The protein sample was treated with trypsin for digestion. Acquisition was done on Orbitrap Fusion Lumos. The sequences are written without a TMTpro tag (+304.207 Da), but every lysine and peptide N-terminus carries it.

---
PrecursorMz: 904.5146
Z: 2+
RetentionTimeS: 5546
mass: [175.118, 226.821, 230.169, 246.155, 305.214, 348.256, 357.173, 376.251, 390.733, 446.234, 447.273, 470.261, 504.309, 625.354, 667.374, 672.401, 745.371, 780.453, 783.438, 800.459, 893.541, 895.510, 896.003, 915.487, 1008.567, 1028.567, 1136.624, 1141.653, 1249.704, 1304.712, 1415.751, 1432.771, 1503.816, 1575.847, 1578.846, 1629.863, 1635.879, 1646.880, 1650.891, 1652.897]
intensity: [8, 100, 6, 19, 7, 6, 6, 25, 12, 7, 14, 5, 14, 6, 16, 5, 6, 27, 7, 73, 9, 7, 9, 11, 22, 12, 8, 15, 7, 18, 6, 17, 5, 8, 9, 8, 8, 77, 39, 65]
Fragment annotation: y7 = 800.459, b4 = 780.453, b1 = 376.251, b6 = 1008.567, y2 = 246.155, y11 = 1304.712, y12 = 1432.771, b3 = 667.374, y10 = 1141.653, b2 = 504.309, y9 = 1028.567, y8 = 915.487, precursor-NH3 2+ = 896.003, b5 = 893.541, b7 = 1136.624, y1 = 175.118, b8 = 1249.704, precursor-H2O 2+ = 895.510, tag ion = 305.214, y7-NH3 = 783.438, y4 = 446.234, y12-NH3 = 1415.751, a1 = 348.256, internal IDQ = 357.173, y6 = 672.401, internal LIDQ = 470.261
Suggested sequence: AQYLIDQLLAEAR, 99%
Modifications: only the fixed ones | Calculated monoisotopic mass: 1807.0164 Da | Precursor mass error: -1.0 ppm | Backbone bonds with an ion: 11 of 12 | Precursor neutral mass: 1807.015 Da | Order not fixed by the main ion series: A10-E11